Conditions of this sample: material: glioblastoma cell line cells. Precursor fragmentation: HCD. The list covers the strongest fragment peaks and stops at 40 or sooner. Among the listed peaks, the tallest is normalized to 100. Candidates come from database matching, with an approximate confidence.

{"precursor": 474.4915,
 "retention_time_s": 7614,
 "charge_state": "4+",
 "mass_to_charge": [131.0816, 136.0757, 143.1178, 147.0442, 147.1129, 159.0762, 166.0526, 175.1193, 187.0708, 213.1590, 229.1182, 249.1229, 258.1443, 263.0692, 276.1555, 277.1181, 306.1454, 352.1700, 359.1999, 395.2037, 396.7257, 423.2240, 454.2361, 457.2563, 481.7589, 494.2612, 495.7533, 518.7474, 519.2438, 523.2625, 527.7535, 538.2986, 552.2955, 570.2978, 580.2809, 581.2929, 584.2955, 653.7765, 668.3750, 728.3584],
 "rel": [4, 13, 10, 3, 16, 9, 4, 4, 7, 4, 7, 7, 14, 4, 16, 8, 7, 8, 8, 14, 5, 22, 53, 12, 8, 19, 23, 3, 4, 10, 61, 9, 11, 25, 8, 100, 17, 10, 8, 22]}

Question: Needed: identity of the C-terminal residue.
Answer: Lysine (K).

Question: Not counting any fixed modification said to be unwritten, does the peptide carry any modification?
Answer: Yes, it has oxidation on M9.

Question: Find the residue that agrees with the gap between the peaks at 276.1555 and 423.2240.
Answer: The gap equals 147.0685 and corresponds to phenylalanine (F), which has a residue mass of 147.0684.

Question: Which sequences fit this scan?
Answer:
* ADKQHVLDM[+15.9949]LFSAFEK: 0.99

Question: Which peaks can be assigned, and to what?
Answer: 147.1129: y(1), 276.1555: y(2), 423.2240: y(3), 494.2612: y(4), 581.2929: y(5), 728.3584: y(6), 570.2978: y(14)^3+, 187.0708: b(2), 580.2809: b(5), 396.7257: b(7)^2+, 454.2361: b(8)^2+, 527.7535: b(9)^2+, 352.1700: b(9)^3+, 584.2955: b(10)^2+, 258.1443: y(2)-18, 518.7474: b(9)-18^2+, 519.2438: b(9)-17^2+, 159.0762: a(2), 213.1590: internal VL, 229.1182: internal LD, 249.1229: internal FE-28, 263.0692: internal DM[+15.9949], 277.1181: internal FE, 306.1454: internal FSA

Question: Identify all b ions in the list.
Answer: b2, b5, b7, b8, b9 and b10.